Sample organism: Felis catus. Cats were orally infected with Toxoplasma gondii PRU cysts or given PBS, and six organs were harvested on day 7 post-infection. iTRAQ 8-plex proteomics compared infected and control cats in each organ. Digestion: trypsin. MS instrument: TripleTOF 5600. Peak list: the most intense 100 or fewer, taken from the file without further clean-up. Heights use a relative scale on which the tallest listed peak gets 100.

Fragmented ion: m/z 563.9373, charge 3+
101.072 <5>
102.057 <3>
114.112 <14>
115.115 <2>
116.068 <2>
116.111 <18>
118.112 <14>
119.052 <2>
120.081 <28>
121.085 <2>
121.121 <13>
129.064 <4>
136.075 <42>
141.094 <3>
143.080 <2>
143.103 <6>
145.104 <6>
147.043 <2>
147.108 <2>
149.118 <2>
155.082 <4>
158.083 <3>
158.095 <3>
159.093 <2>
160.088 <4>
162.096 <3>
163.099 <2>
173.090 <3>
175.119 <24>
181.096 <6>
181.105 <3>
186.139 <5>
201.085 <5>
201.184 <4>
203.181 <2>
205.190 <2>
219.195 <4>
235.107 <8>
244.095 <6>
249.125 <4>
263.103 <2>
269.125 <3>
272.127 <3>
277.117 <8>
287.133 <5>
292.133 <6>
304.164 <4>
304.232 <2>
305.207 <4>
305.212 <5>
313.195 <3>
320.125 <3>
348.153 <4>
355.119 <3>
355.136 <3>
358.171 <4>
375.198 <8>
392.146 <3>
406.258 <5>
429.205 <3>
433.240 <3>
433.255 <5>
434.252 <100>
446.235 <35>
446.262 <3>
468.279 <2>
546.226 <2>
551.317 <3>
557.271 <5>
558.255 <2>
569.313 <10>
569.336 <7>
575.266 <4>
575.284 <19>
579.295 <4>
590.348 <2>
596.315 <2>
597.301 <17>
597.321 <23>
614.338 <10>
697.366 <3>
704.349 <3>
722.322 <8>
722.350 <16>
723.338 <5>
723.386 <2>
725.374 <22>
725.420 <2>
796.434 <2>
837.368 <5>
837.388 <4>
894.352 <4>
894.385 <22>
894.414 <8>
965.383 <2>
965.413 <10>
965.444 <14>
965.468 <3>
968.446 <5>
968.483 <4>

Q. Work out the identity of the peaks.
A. 175.119: y1; 304.164: y2; 375.198: y3; 446.235: y4; 575.284: y5; 722.350: y6; 837.368: y7; 894.385: y8; 965.444: y9; 434.252: b1; 597.321: b2; 725.374: b3; 968.446: b6; 158.095: y1-NH3; 287.133: y2-NH3; 358.171: y3-NH3; 429.205: y4-NH3; 557.271: y5-H2O; 704.349: y6-H2O; 406.258: a1; 569.313: a2; 558.255: parent-NH3+++; 129.064: int AG; 143.080: int AA; 173.090: int EA-CO; 201.085: int EA; 235.107: int DF-CO; 249.125: int FE-CO; 263.103: int DF; 277.117: int FE; 320.125: int GDF; 348.153: int FEA; 392.146: int DFE; 136.075: immonium Y; 305.212: intact tag; 114.112: tag reporter; 115.115: tag reporter; 116.111: tag reporter; 118.112: tag reporter; 121.121: tag reporter

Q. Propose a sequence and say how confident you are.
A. {"[iTRAQ8plex]-EYQAGDFEAAER": "almost certain"}

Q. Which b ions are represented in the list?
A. b1, b2, b3 and b6.